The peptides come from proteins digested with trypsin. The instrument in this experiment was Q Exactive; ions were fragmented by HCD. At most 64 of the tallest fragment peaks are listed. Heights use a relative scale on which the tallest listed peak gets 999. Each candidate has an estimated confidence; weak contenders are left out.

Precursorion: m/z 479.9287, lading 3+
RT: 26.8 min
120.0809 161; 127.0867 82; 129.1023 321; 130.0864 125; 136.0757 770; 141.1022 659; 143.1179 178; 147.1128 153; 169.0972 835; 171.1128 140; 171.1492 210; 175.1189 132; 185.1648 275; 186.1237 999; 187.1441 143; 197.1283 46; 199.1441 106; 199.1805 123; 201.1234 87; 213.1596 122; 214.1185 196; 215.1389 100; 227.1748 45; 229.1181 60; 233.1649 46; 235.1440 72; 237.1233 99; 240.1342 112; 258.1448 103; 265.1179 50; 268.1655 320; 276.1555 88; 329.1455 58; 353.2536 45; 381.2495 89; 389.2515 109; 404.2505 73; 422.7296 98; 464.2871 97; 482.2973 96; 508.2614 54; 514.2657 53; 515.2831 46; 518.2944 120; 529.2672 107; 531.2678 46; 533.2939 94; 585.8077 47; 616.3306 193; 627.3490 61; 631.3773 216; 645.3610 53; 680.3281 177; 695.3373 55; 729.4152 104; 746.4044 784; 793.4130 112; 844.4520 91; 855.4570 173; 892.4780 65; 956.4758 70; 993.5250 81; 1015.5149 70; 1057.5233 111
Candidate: PAVITYLM[Oxidation]EKEK
Est. probability: 99%
Precursor mass error: +4.0 ppm; Intensity explained: 59%; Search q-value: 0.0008; From protein: Acetate kinase (ackA, O52594); Position in protein: 247-258; Neutral mass: 1436.764 Da; Residues whose order the peaks leave open: P1-A2
Ions assigned:
- 129.1023: y1-H2O
- 130.0864: y1-NH3
- 136.0757: Y immonium
- 141.1022: a2
- 143.1179: int AV-CO
- 147.1128: y1
- 169.0972: b2
- 171.1128: int AV
- 185.1648: int VI-CO
- 187.1441: int IT-CO
- 197.1283: int IT-H2O
- 213.1596: int VI
- 215.1389: int IT
- 237.1233: int TY-CO
- 258.1448: y2-H2O
- 265.1179: int TY
- 268.1655: b3
- 276.1555: y2
- 353.2536: a4
- 381.2495: b4
- 404.2505: y3
- 464.2871: b5-H2O
- 482.2973: b5
- 515.2831: y4-H2O
- 529.2672: y8 2+
- 533.2939: y4
- 585.8077: y9 2+
- 616.3306: y5-CH4SO
- 627.3490: b6-H2O
- 645.3610: b6
- 680.3281: y5
- 729.4152: y6-CH4SO
- 793.4130: y6
- 892.4780: y7-CH4SO
- 956.4758: y7
- 993.5250: y8-CH4SO
- 1057.5233: y8